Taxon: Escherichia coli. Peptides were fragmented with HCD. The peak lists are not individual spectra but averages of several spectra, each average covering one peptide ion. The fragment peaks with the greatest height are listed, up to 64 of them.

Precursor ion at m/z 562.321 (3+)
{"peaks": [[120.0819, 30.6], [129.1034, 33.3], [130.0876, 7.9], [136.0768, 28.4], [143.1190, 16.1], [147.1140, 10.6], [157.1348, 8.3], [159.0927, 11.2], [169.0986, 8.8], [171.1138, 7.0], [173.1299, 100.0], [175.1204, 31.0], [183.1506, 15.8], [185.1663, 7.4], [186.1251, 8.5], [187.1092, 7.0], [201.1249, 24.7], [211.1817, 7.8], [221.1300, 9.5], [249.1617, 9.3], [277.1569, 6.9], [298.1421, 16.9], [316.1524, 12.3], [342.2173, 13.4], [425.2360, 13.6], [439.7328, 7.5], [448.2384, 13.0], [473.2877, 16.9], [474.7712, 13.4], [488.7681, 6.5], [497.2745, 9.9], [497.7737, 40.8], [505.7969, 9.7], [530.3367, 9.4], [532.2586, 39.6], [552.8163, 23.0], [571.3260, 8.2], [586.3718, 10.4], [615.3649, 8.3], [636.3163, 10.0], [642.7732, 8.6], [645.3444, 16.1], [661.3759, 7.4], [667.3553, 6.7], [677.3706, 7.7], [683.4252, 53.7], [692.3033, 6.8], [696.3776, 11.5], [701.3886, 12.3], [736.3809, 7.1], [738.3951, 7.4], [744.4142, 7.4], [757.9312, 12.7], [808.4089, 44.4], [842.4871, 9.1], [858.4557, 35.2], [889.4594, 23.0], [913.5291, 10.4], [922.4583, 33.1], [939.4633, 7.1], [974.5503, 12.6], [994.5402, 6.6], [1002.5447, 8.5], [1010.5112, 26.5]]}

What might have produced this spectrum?
GIIYDRNGIPLALNR
Est. probability: 99%

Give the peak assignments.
{"175.1204": "y1", "473.2877": "y4", "586.3718": "y5", "683.4252": "y6", "342.2173": "y6++", "701.3886": "y12++", "757.9312": "y13++", "171.1138": "b2", "889.4594": "b8", "1002.5447": "b9", "143.1190": "a2", "974.5503": "a9", "136.0768": "Imm-Y"}